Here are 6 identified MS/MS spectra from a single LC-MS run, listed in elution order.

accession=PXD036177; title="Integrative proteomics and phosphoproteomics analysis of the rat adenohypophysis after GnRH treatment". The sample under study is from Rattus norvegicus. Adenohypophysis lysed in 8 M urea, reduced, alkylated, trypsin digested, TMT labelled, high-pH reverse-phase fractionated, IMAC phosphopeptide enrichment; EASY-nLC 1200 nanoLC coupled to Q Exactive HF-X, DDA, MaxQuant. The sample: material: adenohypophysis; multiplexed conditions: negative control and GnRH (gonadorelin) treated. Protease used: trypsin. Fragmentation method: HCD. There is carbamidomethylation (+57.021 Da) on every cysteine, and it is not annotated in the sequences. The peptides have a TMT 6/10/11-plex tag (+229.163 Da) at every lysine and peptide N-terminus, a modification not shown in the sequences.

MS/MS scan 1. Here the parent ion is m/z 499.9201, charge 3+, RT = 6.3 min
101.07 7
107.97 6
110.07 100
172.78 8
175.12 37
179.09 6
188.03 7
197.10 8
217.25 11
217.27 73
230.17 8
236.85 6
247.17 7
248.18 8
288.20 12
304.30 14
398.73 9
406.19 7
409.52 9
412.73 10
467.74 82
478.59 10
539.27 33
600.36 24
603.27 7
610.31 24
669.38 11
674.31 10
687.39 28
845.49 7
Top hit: EAAVSHAGSM(+15.99)HR
Estimated confidence: 0.90
Bonds covered: 5 of 11 | From protein: Nck-associated protein 1 (Nckap1, P55161) | Position in protein: 329-340
Marked peaks: {"y1": 175.12, "y5": 603.27, "y6": 674.31, "b4": 600.36, "b5": 687.39, "b6^2": 412.73, "y5-CH4SO": 539.27, "y6-CH4SO": 610.31, "b5-H2O": 669.38, "imm(H)": 110.07, "tag ion": 230.17}

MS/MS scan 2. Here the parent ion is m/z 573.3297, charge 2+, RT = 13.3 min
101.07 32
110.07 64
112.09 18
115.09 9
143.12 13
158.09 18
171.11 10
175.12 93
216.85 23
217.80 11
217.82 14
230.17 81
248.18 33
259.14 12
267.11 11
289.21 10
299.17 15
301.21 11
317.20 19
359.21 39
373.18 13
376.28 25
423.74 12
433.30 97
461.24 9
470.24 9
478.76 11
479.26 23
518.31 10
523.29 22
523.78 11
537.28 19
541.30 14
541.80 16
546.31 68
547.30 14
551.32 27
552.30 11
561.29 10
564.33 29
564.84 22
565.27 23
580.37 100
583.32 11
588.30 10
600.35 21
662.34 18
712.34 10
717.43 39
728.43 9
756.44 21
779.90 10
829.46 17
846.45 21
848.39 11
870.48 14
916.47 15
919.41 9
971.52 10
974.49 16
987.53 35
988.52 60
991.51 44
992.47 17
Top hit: STQPLNTR
Estimated confidence: 0.99
Bonds covered: 5 of 7
Marked peaks: {"y1": 175.12, "y5": 600.35, "y7": 829.46, "b1": 317.20, "b3": 546.31, "b5": 756.44, "b6": 870.48, "b7": 971.52, "y1-NH3": 158.09, "y2-NH3": 259.14, "y3-NH3": 373.18, "y5-NH3": 583.32, "a1": 289.21, "a3": 518.31, "prec-H2O^2": 564.33, "imm(Q)": 101.07, "imm(R-NH3)": 112.09, "tag ion": 230.17}

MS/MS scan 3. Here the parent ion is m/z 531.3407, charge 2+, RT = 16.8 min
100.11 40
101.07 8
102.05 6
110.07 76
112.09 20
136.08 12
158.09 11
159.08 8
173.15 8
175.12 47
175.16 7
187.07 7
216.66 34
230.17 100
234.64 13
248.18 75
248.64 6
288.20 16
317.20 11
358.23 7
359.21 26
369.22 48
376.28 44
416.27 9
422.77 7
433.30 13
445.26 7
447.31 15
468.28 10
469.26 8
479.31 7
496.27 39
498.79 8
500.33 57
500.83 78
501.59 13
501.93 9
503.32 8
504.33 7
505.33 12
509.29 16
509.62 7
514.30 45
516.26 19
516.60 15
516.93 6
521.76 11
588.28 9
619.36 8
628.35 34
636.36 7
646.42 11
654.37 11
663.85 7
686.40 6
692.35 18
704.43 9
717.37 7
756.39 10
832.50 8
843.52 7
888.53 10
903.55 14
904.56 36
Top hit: SVGAAAK
Estimated confidence: 0.90
Bonds covered: 4 of 6 | From protein: Heat shock 70 kDa protein 4 (Hspa4, O88600) | Position in protein: 47-53
Marked peaks: {"y1": 376.28, "y2": 447.31, "y5": 646.42, "b1": 317.20, "b2": 416.27, "b6": 686.40, "tag ion": 230.17}

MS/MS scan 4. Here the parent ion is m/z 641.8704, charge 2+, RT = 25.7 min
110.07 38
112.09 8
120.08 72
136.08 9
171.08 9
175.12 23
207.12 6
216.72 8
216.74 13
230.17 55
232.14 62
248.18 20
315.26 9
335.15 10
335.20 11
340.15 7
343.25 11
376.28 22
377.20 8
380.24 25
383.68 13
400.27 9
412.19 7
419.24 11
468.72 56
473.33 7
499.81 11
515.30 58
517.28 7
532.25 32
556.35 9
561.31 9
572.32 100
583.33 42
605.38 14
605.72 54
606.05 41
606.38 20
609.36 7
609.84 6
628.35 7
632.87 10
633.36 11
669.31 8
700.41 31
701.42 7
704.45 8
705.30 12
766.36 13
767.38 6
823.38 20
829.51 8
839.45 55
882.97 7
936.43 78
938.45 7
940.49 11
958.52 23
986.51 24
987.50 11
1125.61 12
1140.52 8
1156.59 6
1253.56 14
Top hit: IIEDHLASR
Estimated confidence: 0.90
Bonds covered: 4 of 8
Marked peaks: {"y1": 175.12, "y5": 583.33, "y8": 940.49, "b1": 343.25, "b4": 700.41, "b5^2": 419.24, "a1": 315.26, "prec-H2O^2": 632.87, "imm(H)": 110.07, "imm(R-NH3)": 112.09, "tag ion": 230.17, "prec-H2O^2 iso1": 633.36}

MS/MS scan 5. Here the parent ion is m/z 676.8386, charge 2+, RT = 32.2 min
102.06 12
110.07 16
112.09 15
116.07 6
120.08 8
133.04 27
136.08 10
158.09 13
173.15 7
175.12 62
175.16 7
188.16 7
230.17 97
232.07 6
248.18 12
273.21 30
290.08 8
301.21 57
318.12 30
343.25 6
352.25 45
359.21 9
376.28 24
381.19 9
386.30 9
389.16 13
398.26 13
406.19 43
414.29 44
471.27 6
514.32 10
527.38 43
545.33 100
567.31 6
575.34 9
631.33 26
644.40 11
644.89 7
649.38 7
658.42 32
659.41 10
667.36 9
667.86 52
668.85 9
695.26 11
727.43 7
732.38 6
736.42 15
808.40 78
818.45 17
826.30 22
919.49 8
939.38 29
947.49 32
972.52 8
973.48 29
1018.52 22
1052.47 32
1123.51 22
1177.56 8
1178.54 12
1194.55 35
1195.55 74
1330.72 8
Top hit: ALLMCEACR
Estimated confidence: 0.99
Bonds covered: 8 of 8 | From protein: Replication factor C subunit 3 (Rfc3, F7F7G0) | Position in protein: 226-234
Marked peaks: {"y1": 175.12, "y3": 406.19, "y5": 695.26, "y6": 826.30, "y7": 939.38, "y8": 1052.47, "b1": 301.21, "b2": 414.29, "b3": 527.38, "b4": 658.42, "b5": 818.45, "b6": 947.49, "b7": 1018.52, "y1-NH3": 158.09, "y2-NH3": 318.12, "y3-NH3": 389.16, "a1": 273.21, "a2": 386.30, "a6": 919.49, "imm(E)": 102.06, "imm(R-NH3)": 112.09, "imm(C(cam))": 133.04, "tag ion": 230.17}

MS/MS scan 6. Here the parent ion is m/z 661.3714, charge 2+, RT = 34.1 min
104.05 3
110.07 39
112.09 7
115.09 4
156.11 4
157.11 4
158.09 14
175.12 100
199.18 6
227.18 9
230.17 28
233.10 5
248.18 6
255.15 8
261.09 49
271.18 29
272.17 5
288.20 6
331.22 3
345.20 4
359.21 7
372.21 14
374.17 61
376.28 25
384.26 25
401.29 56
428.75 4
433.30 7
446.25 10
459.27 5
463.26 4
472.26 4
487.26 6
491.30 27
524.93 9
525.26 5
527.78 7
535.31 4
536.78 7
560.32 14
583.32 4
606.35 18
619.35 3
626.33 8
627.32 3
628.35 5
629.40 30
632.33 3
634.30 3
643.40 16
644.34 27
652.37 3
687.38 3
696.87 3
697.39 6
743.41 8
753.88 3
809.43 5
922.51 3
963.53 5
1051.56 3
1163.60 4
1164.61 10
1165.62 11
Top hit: EYLSSLQPR
Estimated confidence: 0.99
Bonds covered: 6 of 8 | From protein: THO complex subunit 5 homolog (Thoc5, Q68FX7) | Position in protein: 224-232
Marked peaks: {"y1": 175.12, "y2": 272.17, "y6": 687.38, "y8": 963.53, "b1": 359.21, "b5": 809.43, "b6": 922.51, "y1-H2O": 157.11, "y1-NH3": 158.09, "y2-NH3": 255.15, "y5-NH3": 583.32, "a1": 331.22, "prec-H2O^2": 652.37, "imm(R-NH3)": 112.09, "tag ion": 230.17}